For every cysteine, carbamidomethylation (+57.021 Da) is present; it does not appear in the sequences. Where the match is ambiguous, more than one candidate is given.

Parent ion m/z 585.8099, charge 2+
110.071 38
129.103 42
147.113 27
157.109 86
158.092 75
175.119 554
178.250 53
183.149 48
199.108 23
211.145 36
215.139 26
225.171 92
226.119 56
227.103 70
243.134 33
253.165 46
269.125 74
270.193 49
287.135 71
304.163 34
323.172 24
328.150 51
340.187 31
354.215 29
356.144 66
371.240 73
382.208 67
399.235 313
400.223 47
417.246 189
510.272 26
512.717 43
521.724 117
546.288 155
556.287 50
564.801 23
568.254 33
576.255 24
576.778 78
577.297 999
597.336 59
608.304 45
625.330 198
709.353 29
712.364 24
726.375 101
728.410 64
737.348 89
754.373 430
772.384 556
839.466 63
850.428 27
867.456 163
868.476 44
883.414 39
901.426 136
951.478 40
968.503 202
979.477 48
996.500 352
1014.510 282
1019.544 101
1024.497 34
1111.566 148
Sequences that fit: {"RLEPEELER": "99%"}
PTMs: none | Chemical formula: C49H83N15O18 | Calculated mass: 1169.6041 Da | Intensity explained: 80% | Cleavages seen: 7 of 8 | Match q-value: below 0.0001 | Observed mass: 1169.605 Da | Stretches of unproven order: P4-E5
Annotation: 175.12 -> y1; 304.16 -> y2; 417.25 -> y3; 546.29 -> y4; 772.38 -> y6; 901.43 -> y7; 1014.51 -> y8; 270.19 -> b2; 399.24 -> b3; 625.33 -> b5; 754.37 -> b6; 867.46 -> b7; 996.50 -> b8; 157.11 -> y1-H2O; 158.09 -> y1-NH3; 287.14 -> y2-NH3; 400.22 -> y3-NH3; 883.41 -> y7-H2O; 253.17 -> b2-NH3; 382.21 -> b3-NH3; 608.30 -> b5-NH3; 737.35 -> b6-NH3; 850.43 -> b7-NH3; 979.48 -> b8-NH3; 371.24 -> a3; 597.34 -> a5; 726.38 -> a6; 839.47 -> a7; 968.50 -> a8; 577.30 -> precursor-NH3++; 199.11 -> internal EP-CO; 215.14 -> internal LE-CO; 227.10 -> internal EP; 243.13 -> internal LE; 340.19 -> internal LEP; 356.14 -> internal EPE

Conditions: Biological source: Moorella thermoacetica ATCC 39073. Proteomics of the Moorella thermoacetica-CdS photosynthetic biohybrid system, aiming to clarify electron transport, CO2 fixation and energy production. The sample: strain: ATCC 39073. The digestion used trypsin. MS instrument: Orbitrap Fusion Lumos | fragmentation: HCD.